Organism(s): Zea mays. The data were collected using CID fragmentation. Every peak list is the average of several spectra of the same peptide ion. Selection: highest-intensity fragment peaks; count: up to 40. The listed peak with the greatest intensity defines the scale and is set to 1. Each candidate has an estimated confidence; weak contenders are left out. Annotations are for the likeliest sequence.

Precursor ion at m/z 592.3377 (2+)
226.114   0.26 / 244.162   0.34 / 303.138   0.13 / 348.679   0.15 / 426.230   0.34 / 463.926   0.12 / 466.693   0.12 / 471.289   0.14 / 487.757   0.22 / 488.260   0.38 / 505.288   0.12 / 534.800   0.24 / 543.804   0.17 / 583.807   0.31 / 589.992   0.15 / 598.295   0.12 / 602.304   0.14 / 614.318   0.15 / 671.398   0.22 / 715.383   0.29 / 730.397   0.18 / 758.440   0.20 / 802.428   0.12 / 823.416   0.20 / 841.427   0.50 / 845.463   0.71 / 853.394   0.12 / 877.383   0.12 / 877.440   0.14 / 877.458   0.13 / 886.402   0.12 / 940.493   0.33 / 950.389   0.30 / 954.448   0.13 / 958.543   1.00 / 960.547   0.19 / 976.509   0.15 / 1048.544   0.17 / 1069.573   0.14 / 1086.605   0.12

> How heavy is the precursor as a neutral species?
Using (m/z − 1.00728) × 2, the mass is 1182.661 Da.

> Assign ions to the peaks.
226.11  b(2)
244.16  y(2)
426.23  b(4)
471.29  y(4)
534.80  y(10)-H2O^2
543.80  y(10)^2
583.81  precursor-NH3^2
614.32  b(6)
671.40  y(6)
758.44  y(7)
823.42  b(8)-H2O
841.43  b(8)
845.46  y(8)
940.49  b(9)
958.54  y(9)
1069.57  y(10)-NH3
1086.61  y(10)

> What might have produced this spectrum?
{"PQLSSTVQVPK": 0.99}

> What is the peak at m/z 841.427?
The peak at m/z 841.427 is assigned to b(8), which represents the first 8 residues (PQLSSTVQ), charge 1+.

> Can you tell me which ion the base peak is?
The annotation at m/z 958.543 is y(9), which stands for the last 9 residues (LSSTVQVPK), charge 1+.

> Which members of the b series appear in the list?
b2, b4, b6, b8 and b9.

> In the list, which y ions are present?
y2, y4, y6, y7, y8, y9 and y10.